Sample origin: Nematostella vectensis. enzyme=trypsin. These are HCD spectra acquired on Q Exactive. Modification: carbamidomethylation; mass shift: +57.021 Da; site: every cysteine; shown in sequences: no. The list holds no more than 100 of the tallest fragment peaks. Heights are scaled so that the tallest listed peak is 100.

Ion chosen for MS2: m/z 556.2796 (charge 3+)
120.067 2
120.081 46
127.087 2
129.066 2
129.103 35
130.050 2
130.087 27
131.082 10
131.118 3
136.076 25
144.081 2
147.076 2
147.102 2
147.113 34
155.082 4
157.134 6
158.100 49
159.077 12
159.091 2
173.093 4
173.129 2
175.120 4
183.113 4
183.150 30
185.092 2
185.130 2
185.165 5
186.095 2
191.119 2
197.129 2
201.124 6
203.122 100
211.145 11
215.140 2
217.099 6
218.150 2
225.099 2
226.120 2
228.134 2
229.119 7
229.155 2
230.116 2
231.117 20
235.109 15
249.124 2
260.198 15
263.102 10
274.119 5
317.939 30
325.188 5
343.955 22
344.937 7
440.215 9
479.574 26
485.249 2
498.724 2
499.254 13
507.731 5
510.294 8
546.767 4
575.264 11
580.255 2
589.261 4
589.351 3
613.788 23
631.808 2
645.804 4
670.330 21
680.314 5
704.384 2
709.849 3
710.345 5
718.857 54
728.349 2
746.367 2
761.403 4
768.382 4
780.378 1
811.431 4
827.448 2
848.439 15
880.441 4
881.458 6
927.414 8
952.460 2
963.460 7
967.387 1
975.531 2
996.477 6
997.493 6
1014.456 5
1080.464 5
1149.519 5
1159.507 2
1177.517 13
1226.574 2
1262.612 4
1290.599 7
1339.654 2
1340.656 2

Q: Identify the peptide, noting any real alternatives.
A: MVPLNDDRTDSYLK
Confidence: 99%

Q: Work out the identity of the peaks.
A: {"y1": 147.11, "y2": 260.20, "y4": 510.29, "y8": 997.49, "y8(2+)": 499.25, "y10": 1226.57, "y10(2+)": 613.79, "y11": 1339.65, "y12(2+)": 718.86, "y12(3+)": 479.57, "b2": 231.12, "b6": 670.33, "y1-H2O": 129.10, "y1-NH3": 130.09, "y12-H2O(2+)": 709.85, "y12-NH3(2+)": 710.35, "a2": 203.12, "PLN internal": 325.19, "PLND internal": 440.22, "immonium Y": 136.08, "y11+i": 1340.66}